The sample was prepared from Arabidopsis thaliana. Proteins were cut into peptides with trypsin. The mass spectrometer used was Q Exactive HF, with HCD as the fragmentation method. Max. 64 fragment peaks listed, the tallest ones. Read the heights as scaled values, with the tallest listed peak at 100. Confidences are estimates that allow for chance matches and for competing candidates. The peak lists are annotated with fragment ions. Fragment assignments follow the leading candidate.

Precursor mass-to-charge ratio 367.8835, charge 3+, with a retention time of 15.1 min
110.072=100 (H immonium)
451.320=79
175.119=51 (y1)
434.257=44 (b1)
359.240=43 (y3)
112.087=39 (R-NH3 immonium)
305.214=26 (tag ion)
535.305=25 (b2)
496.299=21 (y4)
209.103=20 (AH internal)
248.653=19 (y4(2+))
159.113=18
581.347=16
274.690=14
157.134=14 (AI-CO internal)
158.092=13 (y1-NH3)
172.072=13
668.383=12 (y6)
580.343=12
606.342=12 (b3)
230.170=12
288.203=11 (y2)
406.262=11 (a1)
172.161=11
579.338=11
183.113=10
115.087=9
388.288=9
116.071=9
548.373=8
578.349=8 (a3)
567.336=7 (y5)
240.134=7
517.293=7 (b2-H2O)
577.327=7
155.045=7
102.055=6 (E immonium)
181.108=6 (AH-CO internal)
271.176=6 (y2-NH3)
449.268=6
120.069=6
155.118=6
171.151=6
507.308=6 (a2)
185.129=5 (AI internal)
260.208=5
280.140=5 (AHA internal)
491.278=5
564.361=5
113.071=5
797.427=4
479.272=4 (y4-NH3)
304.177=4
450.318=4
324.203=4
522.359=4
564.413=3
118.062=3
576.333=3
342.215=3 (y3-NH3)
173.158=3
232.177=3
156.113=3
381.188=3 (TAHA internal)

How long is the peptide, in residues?
A total of 7 residues.

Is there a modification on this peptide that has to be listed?
Yes, it bears a TMTpro tag on the N-terminus.

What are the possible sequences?
#1 (tmtpro)-ETAHAIR, 0.99